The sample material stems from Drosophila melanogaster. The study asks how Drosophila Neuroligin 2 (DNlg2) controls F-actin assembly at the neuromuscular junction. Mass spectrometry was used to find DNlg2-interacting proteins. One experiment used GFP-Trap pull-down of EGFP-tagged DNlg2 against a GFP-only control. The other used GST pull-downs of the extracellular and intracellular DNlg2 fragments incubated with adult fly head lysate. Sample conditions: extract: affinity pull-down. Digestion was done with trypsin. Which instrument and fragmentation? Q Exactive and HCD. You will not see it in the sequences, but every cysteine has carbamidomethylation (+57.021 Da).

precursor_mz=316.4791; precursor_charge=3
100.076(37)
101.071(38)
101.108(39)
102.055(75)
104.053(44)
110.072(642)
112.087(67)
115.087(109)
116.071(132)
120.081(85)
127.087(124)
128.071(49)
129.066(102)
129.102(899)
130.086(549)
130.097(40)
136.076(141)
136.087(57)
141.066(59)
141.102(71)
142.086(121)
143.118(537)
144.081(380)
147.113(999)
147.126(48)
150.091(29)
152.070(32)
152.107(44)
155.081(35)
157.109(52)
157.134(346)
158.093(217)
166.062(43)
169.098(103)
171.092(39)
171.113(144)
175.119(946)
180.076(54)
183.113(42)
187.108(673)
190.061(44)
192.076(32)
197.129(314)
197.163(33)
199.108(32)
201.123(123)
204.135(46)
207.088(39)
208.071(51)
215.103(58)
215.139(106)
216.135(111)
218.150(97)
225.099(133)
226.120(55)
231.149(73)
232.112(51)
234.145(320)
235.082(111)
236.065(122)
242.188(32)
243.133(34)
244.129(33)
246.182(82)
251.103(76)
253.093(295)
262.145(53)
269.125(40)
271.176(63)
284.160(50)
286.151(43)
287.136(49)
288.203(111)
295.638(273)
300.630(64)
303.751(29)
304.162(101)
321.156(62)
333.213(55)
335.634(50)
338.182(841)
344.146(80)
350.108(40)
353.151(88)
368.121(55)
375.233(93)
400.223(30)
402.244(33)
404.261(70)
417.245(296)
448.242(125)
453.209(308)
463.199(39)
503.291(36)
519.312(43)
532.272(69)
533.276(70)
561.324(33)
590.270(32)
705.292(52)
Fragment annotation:
| m/z | ion |
|---|---|
| 175.119 | y1 |
| 338.182 | y2 |
| 453.209 | y3 |
| 590.270 | y4 |
| 295.638 | y4^2 |
| 705.292 | y5 |
| 353.151 | y5^2 |
| 243.133 | b2 |
| 157.109 | y1-H2O |
| 158.093 | y1-NH3 |
| 321.156 | y2-NH3 |
| 344.146 | y5-H2O^2 |
| 102.055 | a1 |
| 215.139 | a2 |
| 368.121 | internal DHD |
| 110.072 | Imm-H |
| 112.087 | Imm-R-NH3 |
| 136.076 | Imm-Y |
ID: ELDHDYR
ID confidence: 98%
Modifications: none; Elemental formula: C40H58N12O15; Calculated mass: 946.4145 Da; Share of listed intensity explained: 29%; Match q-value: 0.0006; Species: Drosophila melanogaster; Neutral mass: 946.415 Da; Order taken from the database: E1-L2